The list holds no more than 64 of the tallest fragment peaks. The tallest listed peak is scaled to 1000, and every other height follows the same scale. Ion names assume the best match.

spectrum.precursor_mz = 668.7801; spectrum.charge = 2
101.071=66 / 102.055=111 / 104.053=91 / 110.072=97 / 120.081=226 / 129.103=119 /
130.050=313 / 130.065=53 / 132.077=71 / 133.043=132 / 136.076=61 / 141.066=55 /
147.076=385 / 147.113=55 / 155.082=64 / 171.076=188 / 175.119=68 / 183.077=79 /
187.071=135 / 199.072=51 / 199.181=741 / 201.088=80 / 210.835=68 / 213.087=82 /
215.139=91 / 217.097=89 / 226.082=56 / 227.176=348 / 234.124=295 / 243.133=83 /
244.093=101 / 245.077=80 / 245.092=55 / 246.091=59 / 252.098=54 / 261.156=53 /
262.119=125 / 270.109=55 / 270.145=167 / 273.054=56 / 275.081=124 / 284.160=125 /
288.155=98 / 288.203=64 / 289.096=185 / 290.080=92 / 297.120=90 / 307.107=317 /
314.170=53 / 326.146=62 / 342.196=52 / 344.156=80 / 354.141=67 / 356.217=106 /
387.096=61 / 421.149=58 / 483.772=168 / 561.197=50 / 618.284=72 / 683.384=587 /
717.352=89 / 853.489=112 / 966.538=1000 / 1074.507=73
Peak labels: {"immonium Q": 101.071, "immonium E": 102.055, "immonium M": 104.053, "y1-NH3": 130.050, "immonium C(cam)": 133.043, "y1": 147.076, "a2": 199.181, "b2": 227.176, "y2-H2O": 289.096, "y2-NH3": 290.080, "y2": 307.107, "internal-IEA": 314.170, "b3": 356.217, "y3": 421.149}
First choice: LIEAEDNMNC[+57.0215]Q - 0.99
PTMs: carbamidomethylation on C10 | Calculated mass: 1335.5435 Da | Precursor error: +1.6 ppm | Matched intensity: 34% | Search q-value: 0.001 | Species: Homo sapiens | Measured neutral mass: 1335.546 Da | Specificity: one end was not made by the enzyme | Order not fixed by the main ion series: A4-M8

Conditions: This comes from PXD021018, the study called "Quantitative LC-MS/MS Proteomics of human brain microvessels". organism=Homo sapiens. Sample conditions: material: brain microvessels; extract: tryptic peptides (FASP). Proteolysis: trypsin. Peptides were fragmented with HCD and the spectra were recorded on Q Exactive HF.